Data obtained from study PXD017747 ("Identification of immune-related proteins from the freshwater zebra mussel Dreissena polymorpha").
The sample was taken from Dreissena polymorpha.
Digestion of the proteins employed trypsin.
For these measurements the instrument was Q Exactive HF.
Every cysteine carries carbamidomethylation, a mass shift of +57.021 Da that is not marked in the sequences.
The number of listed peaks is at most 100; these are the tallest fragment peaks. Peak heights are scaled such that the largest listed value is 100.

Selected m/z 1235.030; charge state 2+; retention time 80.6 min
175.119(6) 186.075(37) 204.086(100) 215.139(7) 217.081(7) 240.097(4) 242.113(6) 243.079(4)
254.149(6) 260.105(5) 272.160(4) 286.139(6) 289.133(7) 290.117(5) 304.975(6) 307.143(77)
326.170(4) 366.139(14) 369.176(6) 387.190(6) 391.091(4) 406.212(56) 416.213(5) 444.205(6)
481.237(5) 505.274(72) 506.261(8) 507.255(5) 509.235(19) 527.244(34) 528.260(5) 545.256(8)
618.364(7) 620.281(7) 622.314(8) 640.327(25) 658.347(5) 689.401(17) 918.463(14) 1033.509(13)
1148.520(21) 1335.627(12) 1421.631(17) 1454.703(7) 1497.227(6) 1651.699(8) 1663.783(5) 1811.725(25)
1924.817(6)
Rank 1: N(deam)GLTGTICDDSWDDNDAIVVCK
Certainty: 0.98
Modified residues: deamidation on N1; Chemical formula: C101H157N27O41S2; Theoretical neutral mass: 2468.0472 Da; Matched intensity: 63%; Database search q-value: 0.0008; Source protein: SRCR domain-containing protein (DPMN_026702, A0A9D4LTW9); Species: Dreissena polymorpha; Precursor neutral mass: 2468.045 Da; Order taken from the database: N1-L3, S11-W12, N15-D16, C21-K22
Assignments: {"307.143": "y2", "406.212": "y3", "505.274": "y4", "618.364": "y5", "689.401": "y6", "918.463": "y8", "1033.509": "y9", "1148.520": "y10", "1421.631": "y12", "1651.699": "y14", "1811.725": "y15", "1924.817": "y16", "286.139": "b3", "387.190": "b4", "444.205": "b5", "545.256": "b6", "658.347": "b7", "289.133": "y2-H2O", "290.117": "y2-NH3", "369.176": "b4-H2O", "527.244": "b6-H2O", "640.327": "b7-H2O", "416.213": "a5", "215.139": "internal LT", "254.149": "internal GLT-H2O", "260.105": "internal VC", "272.160": "internal GLT", "391.091": "internal CDD"}